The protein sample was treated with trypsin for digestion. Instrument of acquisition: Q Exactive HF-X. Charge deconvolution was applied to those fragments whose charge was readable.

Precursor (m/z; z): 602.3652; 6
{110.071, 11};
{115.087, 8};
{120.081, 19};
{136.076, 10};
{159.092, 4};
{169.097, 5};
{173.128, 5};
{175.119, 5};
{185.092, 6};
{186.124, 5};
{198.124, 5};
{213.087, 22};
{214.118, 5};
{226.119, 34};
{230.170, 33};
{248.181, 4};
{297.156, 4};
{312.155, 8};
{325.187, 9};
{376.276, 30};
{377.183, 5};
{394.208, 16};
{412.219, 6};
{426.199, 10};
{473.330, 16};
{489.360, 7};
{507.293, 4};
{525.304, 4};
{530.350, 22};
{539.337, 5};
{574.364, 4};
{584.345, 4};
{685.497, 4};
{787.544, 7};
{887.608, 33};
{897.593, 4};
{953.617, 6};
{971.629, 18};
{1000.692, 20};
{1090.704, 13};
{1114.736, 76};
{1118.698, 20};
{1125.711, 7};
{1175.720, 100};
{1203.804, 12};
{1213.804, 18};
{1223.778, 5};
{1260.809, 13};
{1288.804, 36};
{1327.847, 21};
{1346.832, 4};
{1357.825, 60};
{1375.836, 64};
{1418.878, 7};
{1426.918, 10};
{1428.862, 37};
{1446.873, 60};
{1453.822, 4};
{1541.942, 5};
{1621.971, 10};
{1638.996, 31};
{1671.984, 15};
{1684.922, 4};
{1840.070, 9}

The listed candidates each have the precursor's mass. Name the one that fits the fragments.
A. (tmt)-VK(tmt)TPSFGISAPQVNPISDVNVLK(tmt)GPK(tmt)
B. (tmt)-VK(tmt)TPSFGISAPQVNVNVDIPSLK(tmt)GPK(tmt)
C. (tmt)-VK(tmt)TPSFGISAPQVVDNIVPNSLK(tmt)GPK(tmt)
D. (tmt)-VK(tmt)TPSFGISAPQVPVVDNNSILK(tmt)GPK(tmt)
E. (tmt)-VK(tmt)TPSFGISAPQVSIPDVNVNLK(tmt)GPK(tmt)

(tmt)-VK(tmt)TPSFGISAPQVSIPDVNVNLK(tmt)GPK(tmt), choice E.

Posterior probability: 99%
Ions assigned:
1175.720  b7+
1114.736  y6+
1375.836  b9+
1357.825  b9-H2O+
1446.873  b10+
1428.862  b10-H2O+
1288.804  b8+
226.119  internal PQ
230.170  cleaved tag
887.608  y4+
1638.996  y11+
376.276  y1+
213.087  internal PD
530.350  y3+
1327.847  y8+
1118.698  b6+
1000.692  y5+
120.081  imm(F)
1213.804  y7+
971.629  b5+
473.330  y2+
1671.984  b12+
1090.704  a6+
1260.809  a8+
1621.971  y11-NH3+
1426.918  y9+
426.199  internal PDVN
325.187  internal PQV
1840.070  b14-H2O+
312.155  internal PDV
787.544  b3+
1418.878  a10+
185.092  internal PS
953.617  b5-H2O+
412.219  internal PQVS
1541.942  y10+
198.124  internal PQ-CO
214.118  internal VN
169.097  internal AP
186.124  internal VN-CO
1453.822  y24-NH3++
525.304  internal PQVSI
297.156  internal APQ